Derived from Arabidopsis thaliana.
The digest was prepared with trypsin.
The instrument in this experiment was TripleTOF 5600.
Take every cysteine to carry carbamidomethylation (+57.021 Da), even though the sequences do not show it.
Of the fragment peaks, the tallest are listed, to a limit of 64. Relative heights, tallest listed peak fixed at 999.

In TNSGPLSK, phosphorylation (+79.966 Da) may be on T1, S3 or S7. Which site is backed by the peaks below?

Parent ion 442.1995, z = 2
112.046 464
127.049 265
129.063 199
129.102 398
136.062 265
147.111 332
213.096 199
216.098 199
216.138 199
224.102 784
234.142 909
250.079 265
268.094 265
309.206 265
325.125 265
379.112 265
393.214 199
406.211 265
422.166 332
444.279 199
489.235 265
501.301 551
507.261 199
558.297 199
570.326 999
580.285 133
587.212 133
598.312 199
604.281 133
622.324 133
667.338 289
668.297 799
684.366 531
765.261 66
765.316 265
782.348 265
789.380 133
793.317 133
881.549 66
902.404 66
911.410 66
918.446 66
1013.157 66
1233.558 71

The site that agrees with b2+ at 216.098, y6+ at 668.297 and y7+ at 782.348 is S3 and not T1. For y2+ at 234.142, y4+ at 444.279 and y5+ at 501.301, S3 gives a match and placement on S7 gives none. It is on S3, making the peptide TNS[Phospho]GPLSK.

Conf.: very high, 99%
Interpreted peaks: {"147.11": "y1+", "234.14": "y2+", "444.28": "y4+", "501.30": "y5+", "668.30": "y6+", "782.35": "y7+", "216.10": "b2+", "129.10": "y1-H2O+", "216.14": "y2-H2O+", "570.33": "y6-H3PO4+", "684.37": "y7-H3PO4+", "765.32": "y7-NH3+", "393.21": "parent-H3PO4++"}